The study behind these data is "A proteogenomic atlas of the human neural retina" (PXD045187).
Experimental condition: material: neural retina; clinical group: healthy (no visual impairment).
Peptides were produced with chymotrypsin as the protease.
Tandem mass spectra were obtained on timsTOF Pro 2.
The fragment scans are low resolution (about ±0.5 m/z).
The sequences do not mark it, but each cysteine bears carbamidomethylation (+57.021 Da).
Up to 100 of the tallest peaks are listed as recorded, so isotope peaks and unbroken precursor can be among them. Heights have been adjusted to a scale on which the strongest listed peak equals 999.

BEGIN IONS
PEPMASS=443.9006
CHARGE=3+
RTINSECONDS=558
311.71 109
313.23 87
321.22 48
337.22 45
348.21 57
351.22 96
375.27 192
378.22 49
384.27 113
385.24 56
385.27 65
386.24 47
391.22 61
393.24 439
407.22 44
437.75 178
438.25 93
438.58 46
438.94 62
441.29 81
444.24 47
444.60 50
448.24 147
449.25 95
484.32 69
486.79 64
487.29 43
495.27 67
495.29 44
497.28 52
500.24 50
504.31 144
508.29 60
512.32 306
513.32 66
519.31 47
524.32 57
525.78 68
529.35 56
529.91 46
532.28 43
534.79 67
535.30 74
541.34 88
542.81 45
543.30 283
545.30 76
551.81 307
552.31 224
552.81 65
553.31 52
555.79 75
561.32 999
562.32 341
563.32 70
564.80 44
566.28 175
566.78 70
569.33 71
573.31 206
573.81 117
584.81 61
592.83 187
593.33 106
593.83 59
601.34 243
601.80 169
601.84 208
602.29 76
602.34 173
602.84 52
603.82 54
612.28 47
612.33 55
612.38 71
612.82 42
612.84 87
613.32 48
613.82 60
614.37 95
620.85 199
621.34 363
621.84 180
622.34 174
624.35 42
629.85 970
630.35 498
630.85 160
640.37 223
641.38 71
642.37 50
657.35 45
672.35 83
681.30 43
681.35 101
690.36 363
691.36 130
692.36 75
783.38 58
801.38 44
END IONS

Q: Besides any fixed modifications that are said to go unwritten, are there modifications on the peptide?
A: No modifications to list.

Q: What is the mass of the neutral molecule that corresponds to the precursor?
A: 1328.680 Da, where the mass equals 3 times (m/z − 1.00728).

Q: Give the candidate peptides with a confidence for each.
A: AGVRQQEGESRL (0.99)

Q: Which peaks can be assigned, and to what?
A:
- 311.71: b6-H2O(2+)
- 375.27: y3
- 384.27: b4
- 438.25: precursor-H2O(3+)
- 504.31: y4
- 512.32: b5
- 513.32: b5 M+1
- 551.81: y9(2+)
- 561.32: y5
- 562.32: y5 M+1
- 601.34: y10(2+)
- 629.85: y11(2+)
- 640.37: b6
- 641.38: b6 M+1
- 690.36: y6
- 691.36: y6 M+1